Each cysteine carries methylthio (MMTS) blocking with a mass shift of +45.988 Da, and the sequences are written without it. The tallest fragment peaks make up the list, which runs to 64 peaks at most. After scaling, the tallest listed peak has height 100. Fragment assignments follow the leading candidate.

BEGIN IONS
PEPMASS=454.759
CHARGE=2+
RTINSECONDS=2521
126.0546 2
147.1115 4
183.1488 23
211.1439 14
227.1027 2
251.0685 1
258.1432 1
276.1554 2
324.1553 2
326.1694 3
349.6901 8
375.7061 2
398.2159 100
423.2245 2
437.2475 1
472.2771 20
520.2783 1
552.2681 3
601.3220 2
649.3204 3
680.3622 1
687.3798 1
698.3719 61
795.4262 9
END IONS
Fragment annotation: 147.1115: y(1) | 276.1554: y(2) | 472.2771: y(4) | 601.3220: y(5) | 698.3719: y(6) | 349.6901: y(6)^2+ | 795.4262: y(7) | 398.2159: y(7)^2+ | 211.1439: b(2) | 258.1432: y(2)-H2O | 680.3622: y(6)-H2O | 183.1488: a(2) | 227.1027: int(PE) | 324.1553: int(PPE) | 326.1694: int(EPV) | 423.2245: int(PEPV) | 520.2783: int(PPEPV) | 552.2681: int(PEPVE) | 649.3204: int(PPEPVE)
ID: LPPEPVEK, near certain, 99%
Molecular formula: C42H69N9O13; Calculated mass: 907.5015 Da; Explained intensity: 98%; Protein match: Secreted protein (HPBE_LOCUS4418, A0A183FDQ7); Location: 61-68; Organism: Heligmosomoides polygyrus

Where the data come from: Sample organism: Heligmosomoides polygyrus bakeri. Experimental condition: material: excretory-secretory products; time: L4 stage (6 days post infection). Cleaved with trypsin. These spectra were measured on LTQ Orbitrap Elite.